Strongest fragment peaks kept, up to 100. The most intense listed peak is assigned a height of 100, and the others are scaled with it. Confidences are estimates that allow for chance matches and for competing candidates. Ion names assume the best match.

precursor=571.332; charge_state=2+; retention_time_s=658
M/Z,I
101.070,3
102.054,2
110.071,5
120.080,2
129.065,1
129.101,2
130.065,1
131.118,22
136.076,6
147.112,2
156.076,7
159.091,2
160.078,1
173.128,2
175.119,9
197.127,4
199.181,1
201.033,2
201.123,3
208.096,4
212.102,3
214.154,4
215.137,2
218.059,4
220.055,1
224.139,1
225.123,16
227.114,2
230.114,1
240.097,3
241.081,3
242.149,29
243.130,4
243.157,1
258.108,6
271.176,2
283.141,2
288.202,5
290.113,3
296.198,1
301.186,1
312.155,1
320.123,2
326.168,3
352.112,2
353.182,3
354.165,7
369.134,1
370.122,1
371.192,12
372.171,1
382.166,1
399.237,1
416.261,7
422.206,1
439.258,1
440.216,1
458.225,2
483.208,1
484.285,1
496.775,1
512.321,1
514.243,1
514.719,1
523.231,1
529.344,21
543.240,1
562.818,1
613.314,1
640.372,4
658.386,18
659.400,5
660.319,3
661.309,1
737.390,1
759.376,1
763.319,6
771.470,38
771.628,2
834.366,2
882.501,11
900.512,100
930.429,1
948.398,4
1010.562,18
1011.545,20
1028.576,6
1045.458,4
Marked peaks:
175.119 y1
288.202 y2
416.261 y3
529.344 y4
658.386 y5
771.470 y6
900.512 y7
1028.576 y8
242.149 b2
371.192 b3
613.314 b5
271.176 y2-NH3
399.237 y3-NH3
512.321 y4-NH3
640.372 y5-H2O
882.501 y7-H2O
1010.562 y8-H2O
1011.545 y8-NH3
224.139 b2-H2O
225.123 b2-NH3
353.182 b3-H2O
354.165 b3-NH3
214.154 a2
562.818 precursor-NH3²⁺
230.114 int(QE-CO)
240.097 int(QE-H2O)
258.108 int(QE)
101.070 Q immonium
102.054 E immonium
Candidate peptides:
  LQELELQLR - 99%
PTMs: none
Formula: C50H88N14O16
Theoretical neutral mass: 1140.6503 Da
Neutral mass: 1140.649 Da

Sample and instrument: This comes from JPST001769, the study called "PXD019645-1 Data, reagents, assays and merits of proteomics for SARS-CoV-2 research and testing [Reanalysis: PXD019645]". Peptides were produced with trypsin as the protease. Data were collected on Orbitrap Fusion Lumos.